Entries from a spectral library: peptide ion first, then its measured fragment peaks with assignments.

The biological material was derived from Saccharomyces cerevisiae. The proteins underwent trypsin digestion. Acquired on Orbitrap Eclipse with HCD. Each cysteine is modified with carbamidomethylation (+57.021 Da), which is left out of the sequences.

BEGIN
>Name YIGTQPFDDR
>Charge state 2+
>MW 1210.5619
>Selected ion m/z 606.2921
mz  RA  label
120.081  4  F immonium
126.092  23
136.076  45  Y immonium
175.120  18  y1
181.563  11
228.135  11
249.161  72  a2
253.130  4
269.125  4
277.156  14  b2
288.204  9
290.147  19  y2
290.188  13
318.182  5
334.177  6  b3
359.176  8
374.215  4
427.233  8
436.751  5
541.288  6
549.801  4
552.245  4  y4
597.338  5
601.337  5
649.295  54  y5
729.402  4
730.405  6
760.329  6  y6-NH3
777.354  9  y6
818.381  4
853.460  14
878.404  9  y7
892.464  8
893.468  16
917.415  8  y8-H2O
918.406  4  y8-NH3
924.482  8
935.424  100  y8
1040.536  7
1048.506  5  y9
END
Probability correct: 99%

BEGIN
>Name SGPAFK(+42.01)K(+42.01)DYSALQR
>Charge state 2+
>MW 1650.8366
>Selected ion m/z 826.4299
mz  RA  label
141.103  8  int PA-CO
169.098  11  int PA
171.150  22
174.161  7
175.120  23  y1
181.569  13
199.145  8
217.138  6
242.114  29  b3
260.161  7
285.157  14  a4
295.141  13  b4-H2O
303.179  10  y2
313.152  20  b4
314.172  11
318.182  11  int FK(+42.01)
415.199  9
416.262  9  y3
432.225  8  a5
442.210  8  b5-H2O
460.220  11  b5
486.273  8  int PAFK(+42.01)
487.300  12  y4
574.332  25  y5
693.358  10
720.369  8  y6-NH3
737.395  48  y6
746.263  7
754.400  16  y12(2+)
852.422  68  y7
934.498  9
962.530  9
979.559  7
985.486  6
1022.528  100  y8
1192.633  84  y9
1273.656  8
1339.703  63  y10
1354.688  6
1410.741  25  y11
END
Probability correct: 90%